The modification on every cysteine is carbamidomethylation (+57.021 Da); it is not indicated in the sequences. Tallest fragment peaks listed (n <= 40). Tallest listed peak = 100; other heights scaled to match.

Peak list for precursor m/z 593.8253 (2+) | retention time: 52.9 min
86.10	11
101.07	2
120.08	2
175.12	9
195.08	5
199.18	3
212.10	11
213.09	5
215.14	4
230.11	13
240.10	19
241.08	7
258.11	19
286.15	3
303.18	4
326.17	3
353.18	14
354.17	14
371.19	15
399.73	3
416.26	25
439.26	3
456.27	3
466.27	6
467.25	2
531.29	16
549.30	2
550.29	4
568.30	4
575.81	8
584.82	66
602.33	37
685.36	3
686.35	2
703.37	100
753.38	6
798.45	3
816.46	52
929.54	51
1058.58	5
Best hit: QELLTADLQR
Probability correct: 0.99
Monoisotopic mass: 1185.6354 Da | Mass error: +0.6 ppm | Backbone bonds with an ion: 9 of 9 | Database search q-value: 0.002 | Protein: PsbP domain-containing protein 2 (KIW84_051923, A0A9D5ABA6) | Location: 76-85 | Precursor neutral mass: 1185.636 Da | Specificity: one end was not made by the enzyme | Residues the ladder does not order: none
Ion assignments:
86.10  immonium L/I
101.07  a1
175.12  y1
215.14  LT internal
230.11  a2
240.10  b2-18
241.08  b2-17
258.11  b2
286.15  y2-17
303.18  y2
353.18  b3-18
354.17  b3-17
371.19  b3
399.73  y7-18^2+
416.26  y3
456.27  y8-18^2+
466.27  b4-18
467.25  b4-17
531.29  y4
568.30  b5-17
584.82  p-18^2+
602.33  y5
685.36  y6-18
686.35  y6-17
703.37  y6
753.38  b7-18
798.45  y7-18
816.46  y7
929.54  y8
1058.58  y9

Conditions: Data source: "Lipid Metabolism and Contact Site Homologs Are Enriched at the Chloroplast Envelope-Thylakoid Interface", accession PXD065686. Biological source: Lathyrus oleraceus. Conditions of this sample: material: chloroplast membrane fraction; extract: sucrose gradient membrane fraction, in-gel tryptic digest. The enzyme used for digestion was trypsin. The measurements were made on Orbitrap Eclipse.